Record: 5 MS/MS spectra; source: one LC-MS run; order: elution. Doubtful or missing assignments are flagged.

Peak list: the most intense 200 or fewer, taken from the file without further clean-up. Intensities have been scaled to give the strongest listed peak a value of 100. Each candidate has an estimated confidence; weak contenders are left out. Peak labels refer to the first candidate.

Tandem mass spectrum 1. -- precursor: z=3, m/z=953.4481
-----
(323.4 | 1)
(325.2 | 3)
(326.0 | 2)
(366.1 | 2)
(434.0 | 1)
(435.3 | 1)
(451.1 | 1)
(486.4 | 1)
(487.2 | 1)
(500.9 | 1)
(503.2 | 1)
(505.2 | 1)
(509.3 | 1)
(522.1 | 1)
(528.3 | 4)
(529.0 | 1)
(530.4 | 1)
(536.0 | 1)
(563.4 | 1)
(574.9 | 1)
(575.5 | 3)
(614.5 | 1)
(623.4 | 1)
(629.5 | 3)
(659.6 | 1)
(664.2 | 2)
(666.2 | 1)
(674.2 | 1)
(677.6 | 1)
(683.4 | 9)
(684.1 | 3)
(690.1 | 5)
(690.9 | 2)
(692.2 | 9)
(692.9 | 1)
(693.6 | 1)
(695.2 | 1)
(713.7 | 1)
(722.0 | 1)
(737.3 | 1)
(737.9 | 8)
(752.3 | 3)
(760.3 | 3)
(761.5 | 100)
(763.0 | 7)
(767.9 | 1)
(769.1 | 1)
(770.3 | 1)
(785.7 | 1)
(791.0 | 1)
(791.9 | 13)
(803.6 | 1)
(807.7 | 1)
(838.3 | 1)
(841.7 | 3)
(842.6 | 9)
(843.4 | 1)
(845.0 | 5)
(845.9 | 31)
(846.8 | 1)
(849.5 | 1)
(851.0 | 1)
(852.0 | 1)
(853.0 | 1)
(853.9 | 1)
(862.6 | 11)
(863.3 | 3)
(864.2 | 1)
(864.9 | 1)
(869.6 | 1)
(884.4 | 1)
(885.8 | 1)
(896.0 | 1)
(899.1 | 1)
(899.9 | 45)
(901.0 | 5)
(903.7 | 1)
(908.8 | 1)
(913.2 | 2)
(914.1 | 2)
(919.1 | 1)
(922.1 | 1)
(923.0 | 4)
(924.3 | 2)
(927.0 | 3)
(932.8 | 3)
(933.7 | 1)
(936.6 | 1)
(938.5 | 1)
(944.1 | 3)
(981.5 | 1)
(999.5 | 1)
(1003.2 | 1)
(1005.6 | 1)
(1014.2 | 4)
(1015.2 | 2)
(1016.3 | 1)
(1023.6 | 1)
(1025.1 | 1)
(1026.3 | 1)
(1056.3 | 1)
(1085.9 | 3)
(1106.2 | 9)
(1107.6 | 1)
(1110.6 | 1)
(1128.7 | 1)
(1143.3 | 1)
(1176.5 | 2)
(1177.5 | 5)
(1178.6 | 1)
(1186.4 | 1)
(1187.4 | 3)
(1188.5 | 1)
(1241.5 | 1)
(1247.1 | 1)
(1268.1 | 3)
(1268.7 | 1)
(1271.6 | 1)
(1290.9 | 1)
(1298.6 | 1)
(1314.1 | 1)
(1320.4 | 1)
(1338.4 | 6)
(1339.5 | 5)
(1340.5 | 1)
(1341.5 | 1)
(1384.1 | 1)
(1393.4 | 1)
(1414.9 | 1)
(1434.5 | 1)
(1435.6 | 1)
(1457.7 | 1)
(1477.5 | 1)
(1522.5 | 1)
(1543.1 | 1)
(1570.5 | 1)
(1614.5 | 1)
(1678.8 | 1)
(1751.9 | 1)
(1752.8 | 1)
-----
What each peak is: no ion series assigned
Matches: not identified

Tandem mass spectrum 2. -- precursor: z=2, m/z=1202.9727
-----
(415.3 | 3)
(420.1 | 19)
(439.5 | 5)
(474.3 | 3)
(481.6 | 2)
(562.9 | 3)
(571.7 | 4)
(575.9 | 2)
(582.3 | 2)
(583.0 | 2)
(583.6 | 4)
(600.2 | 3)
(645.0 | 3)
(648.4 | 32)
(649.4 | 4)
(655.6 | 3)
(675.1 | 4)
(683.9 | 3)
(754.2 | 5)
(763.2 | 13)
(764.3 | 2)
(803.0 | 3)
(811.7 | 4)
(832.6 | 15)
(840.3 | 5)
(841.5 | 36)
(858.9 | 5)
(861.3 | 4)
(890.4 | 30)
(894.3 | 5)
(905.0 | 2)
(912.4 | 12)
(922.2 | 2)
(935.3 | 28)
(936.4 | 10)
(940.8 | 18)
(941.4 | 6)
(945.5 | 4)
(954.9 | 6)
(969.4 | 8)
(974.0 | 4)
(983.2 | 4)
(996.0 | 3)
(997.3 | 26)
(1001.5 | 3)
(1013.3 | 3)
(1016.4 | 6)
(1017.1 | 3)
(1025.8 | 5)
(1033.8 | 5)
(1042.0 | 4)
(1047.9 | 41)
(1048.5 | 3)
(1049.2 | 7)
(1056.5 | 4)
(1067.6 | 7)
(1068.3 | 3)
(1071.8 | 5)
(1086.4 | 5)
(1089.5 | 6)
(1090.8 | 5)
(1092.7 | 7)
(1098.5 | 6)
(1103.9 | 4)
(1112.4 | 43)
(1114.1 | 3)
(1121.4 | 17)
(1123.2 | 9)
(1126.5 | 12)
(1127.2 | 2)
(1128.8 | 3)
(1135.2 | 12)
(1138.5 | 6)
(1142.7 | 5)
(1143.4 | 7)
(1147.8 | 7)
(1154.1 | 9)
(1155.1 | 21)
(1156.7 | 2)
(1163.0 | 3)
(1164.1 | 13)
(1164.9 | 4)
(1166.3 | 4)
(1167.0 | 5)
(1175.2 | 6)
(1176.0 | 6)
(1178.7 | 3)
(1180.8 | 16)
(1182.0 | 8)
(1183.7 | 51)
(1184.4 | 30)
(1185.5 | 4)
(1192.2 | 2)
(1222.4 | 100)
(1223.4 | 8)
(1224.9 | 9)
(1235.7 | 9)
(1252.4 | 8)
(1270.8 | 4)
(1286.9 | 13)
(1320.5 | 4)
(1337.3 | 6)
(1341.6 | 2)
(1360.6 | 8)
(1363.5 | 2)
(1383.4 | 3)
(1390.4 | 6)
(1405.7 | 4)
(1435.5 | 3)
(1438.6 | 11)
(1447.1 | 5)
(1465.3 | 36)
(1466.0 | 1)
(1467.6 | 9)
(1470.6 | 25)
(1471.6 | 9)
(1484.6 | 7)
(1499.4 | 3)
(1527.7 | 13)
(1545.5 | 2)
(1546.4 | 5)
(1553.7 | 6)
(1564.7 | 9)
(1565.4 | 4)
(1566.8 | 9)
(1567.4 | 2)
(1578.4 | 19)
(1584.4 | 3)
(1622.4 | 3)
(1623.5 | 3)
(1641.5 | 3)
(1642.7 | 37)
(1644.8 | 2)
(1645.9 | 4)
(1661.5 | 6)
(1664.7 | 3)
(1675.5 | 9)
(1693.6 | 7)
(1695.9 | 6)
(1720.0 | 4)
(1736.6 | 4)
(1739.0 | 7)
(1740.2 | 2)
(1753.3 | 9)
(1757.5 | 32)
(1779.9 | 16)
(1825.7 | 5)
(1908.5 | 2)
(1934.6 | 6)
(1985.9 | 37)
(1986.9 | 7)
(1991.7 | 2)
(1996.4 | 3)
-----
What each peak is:
mz,ion
648.4,y5
763.2,y6
935.3,y8
1135.2,y10
1222.4,y11
1337.3,y12
1465.3,y14
1564.7,y15
1693.6,y16
1985.9,y18
420.1,b1
841.5,b4
997.3,b6
1183.7,b8
1270.8,b9
1341.6,b10
1470.6,b11
1527.7,b12
1642.7,b13
1757.5,b14
1390.4,y13-H2O
1675.5,y16-H2O
1252.4,b9-H2O
912.4,a5
969.4,a6
649.4,y5 M+1
764.3,y6 M+1
936.4,y8 M+1
1223.4,y11 M+1
1471.6,b11 M+1
1986.9,y18 M+1
Matches:
- (tmtpro)-DYEEVGADSAEGDDEGEEY, carrying a sodium ion in place of a proton (+21.982 Da) at an undetermined site (confidence 0.90)

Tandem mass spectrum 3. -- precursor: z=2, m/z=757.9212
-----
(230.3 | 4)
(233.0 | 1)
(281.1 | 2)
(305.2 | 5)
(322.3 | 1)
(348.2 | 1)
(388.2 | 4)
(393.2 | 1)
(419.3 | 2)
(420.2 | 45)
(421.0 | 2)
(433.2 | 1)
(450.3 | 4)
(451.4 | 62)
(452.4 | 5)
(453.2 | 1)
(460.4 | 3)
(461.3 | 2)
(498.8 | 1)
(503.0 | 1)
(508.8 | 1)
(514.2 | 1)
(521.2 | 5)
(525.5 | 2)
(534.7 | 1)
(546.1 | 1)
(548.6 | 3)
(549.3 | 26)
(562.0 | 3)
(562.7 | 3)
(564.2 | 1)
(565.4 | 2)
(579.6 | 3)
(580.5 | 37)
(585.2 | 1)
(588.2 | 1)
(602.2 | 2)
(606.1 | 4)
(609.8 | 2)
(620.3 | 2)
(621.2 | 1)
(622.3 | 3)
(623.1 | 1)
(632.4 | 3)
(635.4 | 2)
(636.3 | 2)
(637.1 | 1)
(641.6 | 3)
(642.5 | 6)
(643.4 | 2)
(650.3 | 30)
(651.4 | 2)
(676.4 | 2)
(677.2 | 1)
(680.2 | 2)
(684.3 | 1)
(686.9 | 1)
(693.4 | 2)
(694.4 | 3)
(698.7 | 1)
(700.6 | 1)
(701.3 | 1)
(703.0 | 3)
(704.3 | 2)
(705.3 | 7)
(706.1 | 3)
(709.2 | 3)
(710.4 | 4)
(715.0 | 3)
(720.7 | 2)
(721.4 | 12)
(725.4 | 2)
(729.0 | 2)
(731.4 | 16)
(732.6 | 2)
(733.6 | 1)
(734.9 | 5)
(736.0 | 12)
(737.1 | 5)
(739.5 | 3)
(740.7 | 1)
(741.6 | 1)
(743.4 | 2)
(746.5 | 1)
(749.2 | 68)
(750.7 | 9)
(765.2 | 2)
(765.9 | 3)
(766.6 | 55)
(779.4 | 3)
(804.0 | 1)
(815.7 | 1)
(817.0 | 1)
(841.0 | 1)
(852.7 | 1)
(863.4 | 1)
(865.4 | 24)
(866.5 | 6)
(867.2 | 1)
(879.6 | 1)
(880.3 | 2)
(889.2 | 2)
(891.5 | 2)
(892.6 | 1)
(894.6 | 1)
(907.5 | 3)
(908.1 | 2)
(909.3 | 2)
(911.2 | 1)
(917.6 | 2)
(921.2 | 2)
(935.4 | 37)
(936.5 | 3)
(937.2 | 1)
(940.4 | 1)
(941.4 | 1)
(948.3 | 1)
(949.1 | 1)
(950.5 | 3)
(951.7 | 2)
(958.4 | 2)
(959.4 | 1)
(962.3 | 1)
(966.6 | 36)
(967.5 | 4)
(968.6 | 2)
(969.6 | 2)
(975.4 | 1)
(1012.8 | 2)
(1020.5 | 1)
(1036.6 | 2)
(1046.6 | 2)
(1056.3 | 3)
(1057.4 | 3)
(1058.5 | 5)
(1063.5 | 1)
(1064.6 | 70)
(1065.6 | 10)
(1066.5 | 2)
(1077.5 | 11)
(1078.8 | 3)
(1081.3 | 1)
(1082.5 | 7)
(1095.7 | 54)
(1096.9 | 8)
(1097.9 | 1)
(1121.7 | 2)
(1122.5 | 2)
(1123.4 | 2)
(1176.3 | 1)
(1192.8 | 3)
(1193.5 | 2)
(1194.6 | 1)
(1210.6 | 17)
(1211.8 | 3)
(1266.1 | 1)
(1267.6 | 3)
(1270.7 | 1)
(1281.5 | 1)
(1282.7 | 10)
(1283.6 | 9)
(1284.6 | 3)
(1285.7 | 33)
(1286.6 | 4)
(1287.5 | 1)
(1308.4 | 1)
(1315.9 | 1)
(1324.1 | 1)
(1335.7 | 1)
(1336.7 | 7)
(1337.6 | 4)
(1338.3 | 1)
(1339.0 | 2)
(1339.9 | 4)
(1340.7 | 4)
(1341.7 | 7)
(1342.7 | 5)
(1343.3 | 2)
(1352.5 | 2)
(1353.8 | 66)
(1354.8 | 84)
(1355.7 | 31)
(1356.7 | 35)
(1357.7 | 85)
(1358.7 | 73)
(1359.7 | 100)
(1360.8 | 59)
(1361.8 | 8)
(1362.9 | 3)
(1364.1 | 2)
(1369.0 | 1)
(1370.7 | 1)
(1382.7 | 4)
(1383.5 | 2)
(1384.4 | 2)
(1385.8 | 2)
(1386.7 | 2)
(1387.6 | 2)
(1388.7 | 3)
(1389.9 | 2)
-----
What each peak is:
mz,ion
451.4,y1
580.5,y2
766.6,y3
865.4,y4
966.6,y5
1095.7,y6
420.2,b1
549.3,b2
650.3,b3
935.4,b5
1064.6,b6
1077.5,y6-H2O
632.4,b3-H2O
731.4,b4-H2O
622.3,a3
721.4,a4
907.5,a5
749.2,prec-H2O++
421.0,b1 M+1
452.4,y1 M+1
651.4,b3 M+1
732.6,b4-H2O M+1
866.5,y4 M+1
936.5,b5 M+1
967.5,y5 M+1
1065.6,b6 M+1
Matches:
- (tmtpro)-DETVWEK(tmtpro) (confidence 0.99)
Modified residues: a TMTpro tag on the N-terminus and a TMTpro tag on K7 | Precursor error: +0.3 ppm | Cleavages seen: 6 of 6 | Residues whose order the peaks leave open: none

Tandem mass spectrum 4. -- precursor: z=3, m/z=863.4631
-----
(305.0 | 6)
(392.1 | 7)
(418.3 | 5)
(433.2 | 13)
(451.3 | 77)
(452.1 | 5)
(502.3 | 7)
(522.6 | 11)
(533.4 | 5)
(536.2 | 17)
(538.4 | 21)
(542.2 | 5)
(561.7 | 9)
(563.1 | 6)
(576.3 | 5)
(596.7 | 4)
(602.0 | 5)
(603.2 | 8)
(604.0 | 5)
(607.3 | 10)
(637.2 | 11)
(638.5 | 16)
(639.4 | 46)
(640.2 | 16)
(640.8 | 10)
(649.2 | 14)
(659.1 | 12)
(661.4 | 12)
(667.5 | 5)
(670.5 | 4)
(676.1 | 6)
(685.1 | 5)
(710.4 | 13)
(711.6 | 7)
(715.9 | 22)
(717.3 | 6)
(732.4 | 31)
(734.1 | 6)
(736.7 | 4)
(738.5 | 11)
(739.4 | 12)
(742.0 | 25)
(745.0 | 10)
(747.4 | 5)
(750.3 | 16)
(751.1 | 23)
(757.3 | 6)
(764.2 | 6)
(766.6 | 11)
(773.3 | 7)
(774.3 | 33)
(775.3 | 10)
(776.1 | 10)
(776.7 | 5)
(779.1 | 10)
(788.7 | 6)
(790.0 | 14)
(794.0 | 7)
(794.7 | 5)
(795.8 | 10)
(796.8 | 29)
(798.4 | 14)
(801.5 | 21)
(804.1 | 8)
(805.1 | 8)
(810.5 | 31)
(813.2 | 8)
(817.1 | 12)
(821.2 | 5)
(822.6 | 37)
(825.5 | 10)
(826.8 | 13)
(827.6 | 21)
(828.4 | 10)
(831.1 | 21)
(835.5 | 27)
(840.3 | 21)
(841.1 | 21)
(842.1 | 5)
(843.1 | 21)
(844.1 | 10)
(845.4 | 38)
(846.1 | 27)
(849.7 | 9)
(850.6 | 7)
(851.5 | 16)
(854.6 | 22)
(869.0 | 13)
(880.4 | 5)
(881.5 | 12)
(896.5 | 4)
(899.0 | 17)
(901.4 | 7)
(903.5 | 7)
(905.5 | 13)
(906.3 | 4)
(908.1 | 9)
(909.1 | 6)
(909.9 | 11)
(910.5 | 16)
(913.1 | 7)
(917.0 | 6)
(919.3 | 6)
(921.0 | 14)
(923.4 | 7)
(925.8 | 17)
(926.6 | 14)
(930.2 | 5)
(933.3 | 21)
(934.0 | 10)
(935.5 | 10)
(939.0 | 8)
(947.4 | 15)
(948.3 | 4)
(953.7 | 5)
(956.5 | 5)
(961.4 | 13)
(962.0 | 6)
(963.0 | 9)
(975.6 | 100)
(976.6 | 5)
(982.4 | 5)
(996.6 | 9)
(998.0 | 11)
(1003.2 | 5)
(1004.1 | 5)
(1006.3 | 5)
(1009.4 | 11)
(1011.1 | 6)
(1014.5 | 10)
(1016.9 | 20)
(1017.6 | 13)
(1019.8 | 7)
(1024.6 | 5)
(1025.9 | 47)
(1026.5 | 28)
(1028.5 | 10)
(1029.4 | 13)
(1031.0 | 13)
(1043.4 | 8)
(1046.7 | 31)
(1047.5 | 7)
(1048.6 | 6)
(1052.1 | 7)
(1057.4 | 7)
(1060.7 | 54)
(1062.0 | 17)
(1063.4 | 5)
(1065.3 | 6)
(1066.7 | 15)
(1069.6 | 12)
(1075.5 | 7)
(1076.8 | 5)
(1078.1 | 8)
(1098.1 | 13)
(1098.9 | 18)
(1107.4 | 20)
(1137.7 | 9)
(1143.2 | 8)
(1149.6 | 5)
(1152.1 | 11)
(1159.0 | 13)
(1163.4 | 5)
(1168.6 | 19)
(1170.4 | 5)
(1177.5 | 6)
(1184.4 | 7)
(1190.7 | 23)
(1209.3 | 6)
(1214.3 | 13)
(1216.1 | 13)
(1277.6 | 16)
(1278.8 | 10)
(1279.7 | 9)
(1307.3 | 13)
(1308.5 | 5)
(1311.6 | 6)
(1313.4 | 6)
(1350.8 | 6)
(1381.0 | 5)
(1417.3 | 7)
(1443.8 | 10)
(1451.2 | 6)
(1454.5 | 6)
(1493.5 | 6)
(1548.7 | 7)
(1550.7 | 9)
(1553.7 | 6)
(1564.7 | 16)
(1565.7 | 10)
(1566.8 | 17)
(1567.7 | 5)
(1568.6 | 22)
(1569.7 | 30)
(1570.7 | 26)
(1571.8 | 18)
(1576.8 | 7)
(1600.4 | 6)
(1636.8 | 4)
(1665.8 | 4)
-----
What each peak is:
mz,ion
451.3,y1
538.4,y2
639.4,y3
738.5,y4
923.4,y7
908.1,y16++
1107.4,y20++
774.3,b5
1168.6,b9
1665.8,b14
869.0,b15++
975.6,b18++
1025.9,b19++
905.5,y7-H2O
1060.7,b20-H2O++
1069.6,b20++ or a8
452.1,y1 M+1
775.3,b5 M+1
906.3,y7-H2O M+1
Matches:
- (tmtpro)-AAPTEPPEAPEAT(fo)AAGGVTSK(tmtpro) (confidence 0.50)
- (tmtpro)-AAPT(fo)EPPEAPEATAAGGVTSK(tmtpro) (confidence 0.25)

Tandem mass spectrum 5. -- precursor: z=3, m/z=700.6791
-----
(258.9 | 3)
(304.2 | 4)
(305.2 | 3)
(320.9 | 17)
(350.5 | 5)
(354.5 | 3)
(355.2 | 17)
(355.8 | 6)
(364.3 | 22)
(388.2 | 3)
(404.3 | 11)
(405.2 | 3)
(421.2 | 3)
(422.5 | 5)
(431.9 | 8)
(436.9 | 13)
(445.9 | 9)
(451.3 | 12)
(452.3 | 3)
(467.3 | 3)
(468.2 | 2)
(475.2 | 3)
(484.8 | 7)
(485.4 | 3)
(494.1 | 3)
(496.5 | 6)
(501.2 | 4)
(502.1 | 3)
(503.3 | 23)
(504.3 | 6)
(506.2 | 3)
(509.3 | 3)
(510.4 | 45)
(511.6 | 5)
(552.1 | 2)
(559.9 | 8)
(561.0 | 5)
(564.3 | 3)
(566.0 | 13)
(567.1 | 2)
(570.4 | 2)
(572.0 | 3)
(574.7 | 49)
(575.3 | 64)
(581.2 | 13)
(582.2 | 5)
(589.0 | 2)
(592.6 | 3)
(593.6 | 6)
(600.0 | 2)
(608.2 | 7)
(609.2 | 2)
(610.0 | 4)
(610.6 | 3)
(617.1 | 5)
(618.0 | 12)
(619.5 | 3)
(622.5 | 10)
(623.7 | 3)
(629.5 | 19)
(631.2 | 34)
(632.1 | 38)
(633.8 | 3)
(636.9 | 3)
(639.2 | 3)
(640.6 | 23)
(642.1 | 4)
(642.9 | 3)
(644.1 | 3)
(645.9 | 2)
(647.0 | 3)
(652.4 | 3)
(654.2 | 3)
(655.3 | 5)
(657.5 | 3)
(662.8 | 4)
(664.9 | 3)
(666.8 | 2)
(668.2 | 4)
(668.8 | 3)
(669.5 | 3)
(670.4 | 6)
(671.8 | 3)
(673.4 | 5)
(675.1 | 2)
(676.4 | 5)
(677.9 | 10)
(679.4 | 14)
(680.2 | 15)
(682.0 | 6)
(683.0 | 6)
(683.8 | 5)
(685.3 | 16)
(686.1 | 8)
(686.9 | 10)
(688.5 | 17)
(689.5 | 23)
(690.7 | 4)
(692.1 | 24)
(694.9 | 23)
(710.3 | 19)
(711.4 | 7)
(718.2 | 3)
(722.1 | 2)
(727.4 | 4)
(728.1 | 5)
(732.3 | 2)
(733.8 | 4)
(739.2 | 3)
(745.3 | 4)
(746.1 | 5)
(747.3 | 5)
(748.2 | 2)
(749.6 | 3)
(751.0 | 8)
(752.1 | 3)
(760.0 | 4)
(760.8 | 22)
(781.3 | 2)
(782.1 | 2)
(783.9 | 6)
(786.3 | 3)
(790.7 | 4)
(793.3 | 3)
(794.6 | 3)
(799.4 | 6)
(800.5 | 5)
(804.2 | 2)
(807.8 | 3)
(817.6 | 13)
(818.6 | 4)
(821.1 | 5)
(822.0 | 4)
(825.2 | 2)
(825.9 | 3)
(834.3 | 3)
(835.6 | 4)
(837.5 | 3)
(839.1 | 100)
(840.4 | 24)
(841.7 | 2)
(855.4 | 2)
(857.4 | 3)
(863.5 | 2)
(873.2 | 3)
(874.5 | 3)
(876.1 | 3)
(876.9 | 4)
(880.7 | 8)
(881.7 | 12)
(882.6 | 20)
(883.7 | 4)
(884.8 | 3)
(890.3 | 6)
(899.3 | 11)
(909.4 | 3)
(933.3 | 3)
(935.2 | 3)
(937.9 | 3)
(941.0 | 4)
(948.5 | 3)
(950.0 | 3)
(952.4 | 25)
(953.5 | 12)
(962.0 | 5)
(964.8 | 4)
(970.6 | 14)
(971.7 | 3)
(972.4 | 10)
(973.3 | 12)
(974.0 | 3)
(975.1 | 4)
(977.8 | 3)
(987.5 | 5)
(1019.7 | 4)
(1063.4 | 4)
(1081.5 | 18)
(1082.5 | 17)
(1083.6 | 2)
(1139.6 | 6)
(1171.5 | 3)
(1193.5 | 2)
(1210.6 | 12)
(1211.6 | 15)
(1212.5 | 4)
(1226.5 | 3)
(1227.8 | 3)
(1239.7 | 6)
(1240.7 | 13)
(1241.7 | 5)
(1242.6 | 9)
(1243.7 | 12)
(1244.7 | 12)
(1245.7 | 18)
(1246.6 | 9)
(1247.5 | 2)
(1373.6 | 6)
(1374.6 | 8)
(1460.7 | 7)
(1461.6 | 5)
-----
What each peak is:
mz,ion
304.2,y2
581.2,y4
710.3,y5
952.4,y7
1081.5,y8
1210.6,y9
1373.6,y10
1460.7,y11
404.3,b1
503.3,b2
320.9,b3++
727.4,b4
364.3,b4++
445.9,b5++
510.4,b6++
574.7,b7++
631.2,b8++
760.8,b10++
817.6,b11++
899.3,b12++
566.0,b7-H2O++
622.5,b8-H2O++
686.9,b9-H2O++
694.9,prec-H2O+++
405.2,b1 M+1
504.3,b2 M+1
582.2,y4 M+1
711.4,y5 M+1
953.5,y7 M+1
1461.6,y11 M+1
Matches:
- (tmtpro)-VVHSYEELEENYT(fo)R (confidence 0.85)
Modified residues: a TMTpro tag on the N-terminus and formylation on T13 | Precursor error: +1.1 ppm | Cleavages seen: 12 of 13 | Residues whose order the peaks leave open: T13-R14

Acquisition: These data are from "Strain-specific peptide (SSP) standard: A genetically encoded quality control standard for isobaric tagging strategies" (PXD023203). Derived from Mus musculus. A TMTpro 16-plex reference sample built from liver proteomes of eight genetically divergent mouse strains serves as a standard to measure reporter-ion interference, using peptides carrying strain-specific missense variants. The same mixed standard was injected in triplicate with three acquisition methods (high-resolution MS2, SPS-MS3, real-time-search MS3), each with and without FAIMS ion mobility. Experimental condition: material: liver; mixed channels: liver from 8 mouse strains (129S1/SvImJ, A/J, C57BL/6J, CAST/EiJ, NOD/ShiLtJ, NZO/HlLtJ, PWK/PhJ, WSB/EiJ). Digestion protease: trypsin. Run on Orbitrap Eclipse, fragmented with CID. Fragment tolerance: 0.5 m/z.